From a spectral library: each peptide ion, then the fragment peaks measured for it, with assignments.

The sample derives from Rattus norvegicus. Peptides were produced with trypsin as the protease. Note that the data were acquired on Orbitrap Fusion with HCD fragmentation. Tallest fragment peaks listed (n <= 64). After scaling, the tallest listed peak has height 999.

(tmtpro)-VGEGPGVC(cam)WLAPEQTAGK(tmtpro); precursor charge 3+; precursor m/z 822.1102
120.08	88	?
136.08	128	?
159.09	999	imm. W
173.50	414	?
175.12	130	?
199.11	182	internal-PE-28
212.10	108	internal-GPG
227.10	401	internal-PE
228.15	83	?
230.17	327	?
233.18	173	?
244.13	91	?
300.17	82	internal-WL
305.21	391	tag ion
319.12	274	internal-C(cam)W-28
323.22	79	?
347.12	205	internal-C(cam)W
348.26	133	?
355.16	392	internal-PEQ
376.29	153	a1
388.29	197	?
390.30	164	?
395.74	134	y5-18(2+)
401.23	196	?
404.28	447	b1
406.26	85	?
418.30	319	?
427.76	106	?
438.20	119	?
450.27	149	?
450.76	482	?
451.32	596	y1
460.20	104	internal-C(cam)WL
461.30	90	b2
476.26	88	?
508.34	949	y2
508.79	89	y7-18(2+)
517.79	125	y7(2+)
548.37	587	?
565.29	133	?
578.31	178	?
579.38	639	y3
590.35	425	b3
647.37	527	b4
662.42	103	y4-18
680.43	531	y4
715.88	158	?
791.46	161	y5-17
799.39	91	?
801.44	572	b6
808.48	156	y5
828.40	194	?
872.52	203	a7
900.51	706	b7
969.53	310	?
971.44	278	?
1016.57	85	y7-18
1032.54	95	a8
1034.58	590	y7
1060.54	585	b8
1105.62	146	y8
1246.62	112	b9
1359.70	97	b10
1430.74	146	b11
Assignment confidence: firm, 99%